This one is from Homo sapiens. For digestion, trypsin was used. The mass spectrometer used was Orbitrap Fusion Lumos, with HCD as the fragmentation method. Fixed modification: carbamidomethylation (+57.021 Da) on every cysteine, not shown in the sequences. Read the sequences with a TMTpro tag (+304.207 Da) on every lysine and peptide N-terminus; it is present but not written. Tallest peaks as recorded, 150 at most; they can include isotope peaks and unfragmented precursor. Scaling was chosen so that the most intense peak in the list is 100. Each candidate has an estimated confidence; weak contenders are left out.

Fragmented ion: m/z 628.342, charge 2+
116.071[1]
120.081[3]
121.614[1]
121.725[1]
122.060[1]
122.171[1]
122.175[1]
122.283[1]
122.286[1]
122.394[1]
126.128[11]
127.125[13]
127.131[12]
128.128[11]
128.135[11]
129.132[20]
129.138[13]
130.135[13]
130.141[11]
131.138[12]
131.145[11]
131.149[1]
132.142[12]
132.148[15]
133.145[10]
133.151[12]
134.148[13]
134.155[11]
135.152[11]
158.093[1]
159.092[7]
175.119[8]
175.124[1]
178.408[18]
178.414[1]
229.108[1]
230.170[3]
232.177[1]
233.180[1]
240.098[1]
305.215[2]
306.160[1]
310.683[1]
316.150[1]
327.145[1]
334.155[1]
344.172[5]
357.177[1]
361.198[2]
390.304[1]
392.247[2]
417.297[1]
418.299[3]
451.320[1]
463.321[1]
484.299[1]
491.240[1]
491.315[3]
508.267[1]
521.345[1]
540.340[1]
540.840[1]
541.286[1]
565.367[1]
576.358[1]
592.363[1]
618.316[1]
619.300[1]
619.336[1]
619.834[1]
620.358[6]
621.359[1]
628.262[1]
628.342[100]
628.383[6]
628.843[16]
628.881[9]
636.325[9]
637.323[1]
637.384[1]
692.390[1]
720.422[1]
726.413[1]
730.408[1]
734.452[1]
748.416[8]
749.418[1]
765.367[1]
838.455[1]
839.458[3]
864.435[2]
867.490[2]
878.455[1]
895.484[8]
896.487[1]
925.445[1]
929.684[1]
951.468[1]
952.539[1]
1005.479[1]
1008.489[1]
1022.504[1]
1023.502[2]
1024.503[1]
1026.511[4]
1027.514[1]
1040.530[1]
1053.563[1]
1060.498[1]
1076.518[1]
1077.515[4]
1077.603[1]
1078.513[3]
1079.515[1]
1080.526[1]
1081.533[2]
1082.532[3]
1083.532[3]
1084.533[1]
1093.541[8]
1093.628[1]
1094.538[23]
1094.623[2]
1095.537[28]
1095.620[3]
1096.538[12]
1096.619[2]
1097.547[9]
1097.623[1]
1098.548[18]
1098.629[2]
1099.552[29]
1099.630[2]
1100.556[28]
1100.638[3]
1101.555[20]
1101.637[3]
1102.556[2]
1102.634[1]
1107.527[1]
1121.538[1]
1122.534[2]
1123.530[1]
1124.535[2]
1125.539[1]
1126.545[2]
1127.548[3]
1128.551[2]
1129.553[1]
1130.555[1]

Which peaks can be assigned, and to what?
120.08 is immonium F | 126.13 is reporter | 127.13 is reporter | 127.13 is reporter | 128.13 is reporter | 128.14 is reporter | 129.13 is reporter | 129.14 is reporter | 130.14 is reporter | 130.14 is reporter | 131.14 is reporter | 131.15 is reporter | 131.15 is reporter | 132.14 is reporter | 132.15 is reporter | 133.15 is reporter | 133.15 is reporter | 134.15 is reporter | 134.16 is reporter | 135.15 is reporter | 158.09 is y1-NH3+ | 159.09 is immonium W | 175.12 is y1+ | 305.22 is cleaved tag | 344.17 is y2-NH3+ | 357.18 is internal VEQ | 361.20 is y2+ | 392.25 is b1+ | 463.32 is a2+ | 491.24 is y3-NH3+ | 491.32 is b2+ | 508.27 is y3+ | 592.36 is a3+ | 618.32 is y4-H2O+ | 619.30 is y4-NH3+ | 619.34 is prec-H2O++ | 619.83 is prec-H2O++ isotope | 620.36 is b3+ | 621.36 is b3+ isotope | 628.34 is prec++ | 628.84 is prec++ isotope | 636.33 is y4+ | 637.32 is y4+ isotope | 720.42 is a4+ | 730.41 is b4-H2O+ | 748.42 is b4+ | 749.42 is b4+ isotope | 765.37 is y5+ | 864.44 is y6+ | 867.49 is a5+ | 878.46 is b5-NH3+ | 895.48 is b5+ | 896.49 is b5+ isotope

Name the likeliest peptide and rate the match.
SVEQFWR - 0.99

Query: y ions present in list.
y1, y2, y3, y4, y5 and y6.

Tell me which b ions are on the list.
b1, b2, b3, b4 and b5.